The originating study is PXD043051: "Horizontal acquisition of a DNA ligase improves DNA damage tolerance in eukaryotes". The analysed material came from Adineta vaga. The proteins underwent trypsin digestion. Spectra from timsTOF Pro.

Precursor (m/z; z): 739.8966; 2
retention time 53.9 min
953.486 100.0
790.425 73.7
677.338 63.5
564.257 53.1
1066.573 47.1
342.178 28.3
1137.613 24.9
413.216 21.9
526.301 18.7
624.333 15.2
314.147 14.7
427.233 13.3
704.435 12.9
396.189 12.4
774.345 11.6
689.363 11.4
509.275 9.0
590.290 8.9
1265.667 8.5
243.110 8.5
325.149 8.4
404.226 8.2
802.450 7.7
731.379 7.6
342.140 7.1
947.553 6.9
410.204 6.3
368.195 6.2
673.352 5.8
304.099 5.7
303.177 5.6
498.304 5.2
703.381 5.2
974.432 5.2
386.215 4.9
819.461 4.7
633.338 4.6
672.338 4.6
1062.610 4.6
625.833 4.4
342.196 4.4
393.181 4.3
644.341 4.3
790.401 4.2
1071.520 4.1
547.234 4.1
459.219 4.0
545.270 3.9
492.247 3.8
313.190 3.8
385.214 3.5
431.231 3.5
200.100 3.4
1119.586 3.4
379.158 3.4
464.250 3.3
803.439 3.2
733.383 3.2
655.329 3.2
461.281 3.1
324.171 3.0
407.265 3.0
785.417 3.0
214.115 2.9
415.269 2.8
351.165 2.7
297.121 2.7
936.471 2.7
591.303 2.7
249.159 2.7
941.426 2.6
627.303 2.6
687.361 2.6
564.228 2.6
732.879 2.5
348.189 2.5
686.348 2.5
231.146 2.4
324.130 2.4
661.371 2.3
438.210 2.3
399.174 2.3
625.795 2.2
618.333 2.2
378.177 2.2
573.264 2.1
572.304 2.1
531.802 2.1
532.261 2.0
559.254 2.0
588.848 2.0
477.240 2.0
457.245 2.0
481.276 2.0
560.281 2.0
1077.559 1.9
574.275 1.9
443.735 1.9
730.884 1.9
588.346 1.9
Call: VNQALYLIC[+57.0215]TGAR
Certainty: 50%
Other possibilities: VNQALYLLC[+57.0215]TGAR, 50%
The sequence fits with Ile and with Leu.
Precursor neutral mass: 1477.779 Da
Ions assigned (top candidate): b2 214.115, int(NQ) 243.110, y3 303.177, int(QAL) 313.190, int(NQA) 314.147, b3-H2O 324.171, b3-NH3 325.149, b3 342.178, y4-H2O 386.215, b4-NH3 396.189, y4 404.226, b4 413.216, int(NQAL) 427.233, a5 498.304, b5-NH3 509.275, b5 526.301, y5-NH3 547.234, y5 564.257, y11-H2O 2+ 624.333, y11 2+ 633.338, a6 661.371, b6-NH3 672.338, y6 677.338, b6 689.363, prec-H2O 2+ 730.884, prec-NH3 2+ 731.379, b7-NH3 785.417, y7 790.425, b7 802.450, y8-NH3 936.471, y8 953.486, y9 1066.573, y10-H2O 1119.586, y10 1137.613, y11 1265.667